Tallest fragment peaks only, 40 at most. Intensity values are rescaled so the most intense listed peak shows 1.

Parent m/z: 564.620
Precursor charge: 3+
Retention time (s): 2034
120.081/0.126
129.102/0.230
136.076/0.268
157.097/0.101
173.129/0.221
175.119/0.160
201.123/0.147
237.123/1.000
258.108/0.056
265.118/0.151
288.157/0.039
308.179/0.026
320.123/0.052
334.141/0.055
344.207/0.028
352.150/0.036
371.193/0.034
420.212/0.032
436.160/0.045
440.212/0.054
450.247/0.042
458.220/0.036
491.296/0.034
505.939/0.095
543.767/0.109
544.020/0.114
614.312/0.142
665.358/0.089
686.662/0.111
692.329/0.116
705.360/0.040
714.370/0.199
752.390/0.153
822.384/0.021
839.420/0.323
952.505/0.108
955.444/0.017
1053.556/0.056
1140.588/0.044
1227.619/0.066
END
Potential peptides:
1. TYSLSSTLSSSSSTRK 0.99
Modifications: none; Chemical formula: C69H118N20O29; Monoisotopic mass: 1690.8374 Da; Bond coverage: 10 of 15; Protein: Cyclin-T1 (Ccnt1, Q9QWV9); Position in protein: 557-572; Organism: Mus musculus; Neutral mass: 1690.838 Da; Stretches of unproven order: T1-Y2, S13-K16
Peak identities: 129.102 is y(1)-H2O, 136.076 is Imm-Y, 173.129 is internal-SL-CO, 201.123 is internal-SL, 237.123 is a(2), 265.118 is b(2), 288.157 is internal-SLS, 334.141 is b(3)-H2O, 352.150 is b(3), 420.212 is y(8)++, 491.296 is y(4), 614.312 is y(12)++, 665.358 is y(6), 705.360 is y(14)-H2O++, 714.370 is y(14)++, 752.390 is y(7), 839.420 is y(8), 952.505 is y(9), 1053.556 is y(10), 1140.588 is y(11), 1227.619 is y(12)

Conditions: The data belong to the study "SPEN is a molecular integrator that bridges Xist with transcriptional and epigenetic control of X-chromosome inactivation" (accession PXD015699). The sample was sourced from Mus musculus. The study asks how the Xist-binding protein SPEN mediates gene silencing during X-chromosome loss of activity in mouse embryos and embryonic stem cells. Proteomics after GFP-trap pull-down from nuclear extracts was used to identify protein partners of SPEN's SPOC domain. The sample: material: nuclear extract; extract: GFP-trap immunoprecipitate. Digest: trypsin. Acquired on Q Exactive HF-X with HCD.